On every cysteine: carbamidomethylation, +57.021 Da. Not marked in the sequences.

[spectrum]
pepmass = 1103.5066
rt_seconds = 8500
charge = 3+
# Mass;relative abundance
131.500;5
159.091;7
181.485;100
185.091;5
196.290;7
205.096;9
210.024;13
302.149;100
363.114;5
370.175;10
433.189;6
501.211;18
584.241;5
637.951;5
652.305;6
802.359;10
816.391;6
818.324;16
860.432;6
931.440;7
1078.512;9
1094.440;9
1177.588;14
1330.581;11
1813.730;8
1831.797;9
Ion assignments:
205.096	y_1 +W
302.149	y_2 +P
433.189	y_3 +M
802.359	y_7
860.432	b_8
931.440	b_9 +A
1078.512	b_10 +F
1177.588	b_11 +V
185.091	internal PS
501.211	internal PSANM
159.091	Imm-W
Call: IGYNPDTVAFVPISGWNGDNM[+15.9949]LEPSANMPW (0.90)
Error: +0.8 ppm
Neutral mass: 3307.498 Da
Cleavage: one end was not made by the enzyme

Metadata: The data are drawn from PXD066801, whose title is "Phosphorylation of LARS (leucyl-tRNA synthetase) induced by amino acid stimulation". The sample was prepared from Homo sapiens. The study asks which post-translational modifications leucyl-tRNA synthetase (LARS) acquires when cells are stimulated with amino acids, linked to its lysosomal, mTORC1-activating role. FLAG-tagged LARS expressed in HEK293T cells was affinity-purified after 24 h amino acid starvation or after 1 h amino acid restimulation, and the LARS gel band was analysed for phosphorylation. Recorded for this sample: strain: HEK293T; material: cells; genotype: overexpression of FLAG-tagged LARS; extract: anti-FLAG affinity purification, in-gel digest of LARS band. Protein cleavage by trypsin. Measurements were performed with Orbitrap Eclipse as the instrument.